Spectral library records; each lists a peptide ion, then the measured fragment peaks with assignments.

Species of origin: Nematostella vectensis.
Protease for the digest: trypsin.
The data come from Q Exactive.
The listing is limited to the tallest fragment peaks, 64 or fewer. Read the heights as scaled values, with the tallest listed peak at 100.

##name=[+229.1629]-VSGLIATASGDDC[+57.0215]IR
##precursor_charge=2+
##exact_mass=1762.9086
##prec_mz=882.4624
	mz 230.169 intens 100 [intact tag]
	mz 448.232 intens 43 [y3]
	mz 175.118 intens 43 [y1]
	mz 586.374 intens 39 [b4]
	mz 140.047 intens 35
	mz 1436.684 intens 34
	mz 301.243 intens 33 [a1]
	mz 329.238 intens 32 [b1]
	mz 563.259 intens 30 [y4]
	mz 1606.787 intens 27
	mz 473.292 intens 21 [b3]
	mz 699.458 intens 21 [b5]
	mz 416.270 intens 16 [b2]
	mz 1065.461 intens 15 [y10]
	mz 770.494 intens 15 [b6]
	mz 558.380 intens 13 [a4]
	mz 176.159 intens 12
	mz 1349.652 intens 11
	mz 1746.904 intens 10
	mz 188.159 intens 10
	mz 110.071 intens 10
	mz 1317.686 intens 10
	mz 168.065 intens 9
	mz 871.543 intens 9 [b7]
	mz 376.275 intens 8
	mz 307.104 intens 8
	mz 1535.752 intens 8
	mz 1435.682 intens 8 [y14]
	mz 156.076 intens 8
	mz 1178.542 intens 8 [y11]
	mz 1589.767 intens 8
	mz 158.092 intens 7 [y1-NH3]
	mz 266.078 intens 7
	mz 1202.665 intens 7
	mz 994.421 intens 7 [y9]
	mz 164.046 intens 6
	mz 325.114 intens 6
	mz 893.374 intens 6 [y8]
	mz 133.043 intens 5 [C(cam) immonium]
	mz 138.055 intens 5
	mz 248.180 intens 5
	mz 822.340 intens 5 [y7]
	mz 924.569 intens 5 [b8-H2O]
	mz 246.126 intens 5 [C[+57.0215]I-CO internal]
	mz 276.064 intens 5 [DC[+57.0215] internal]
	mz 112.087 intens 5 [R-NH3 immonium]
	mz 182.057 intens 5
	mz 271.175 intens 4 [y2-NH3]
	mz 204.086 intens 4
	mz 1316.693 intens 4 [b12]
	mz 532.274 intens 4
	mz 431.208 intens 4 [y3-NH3]
	mz 120.081 intens 4
	mz 288.201 intens 4 [y2]
	mz 136.075 intens 4
	mz 369.209 intens 4
	mz 1021.423 intens 4
	mz 1030.612 intens 4
	mz 671.466 intens 4 [a5]
	mz 1477.712 intens 3
	mz 274.121 intens 3 [C[+57.0215]I internal]
	mz 284.088 intens 3
	mz 289.094 intens 3
	mz 1201.657 intens 3 [b11]
Conf.: very high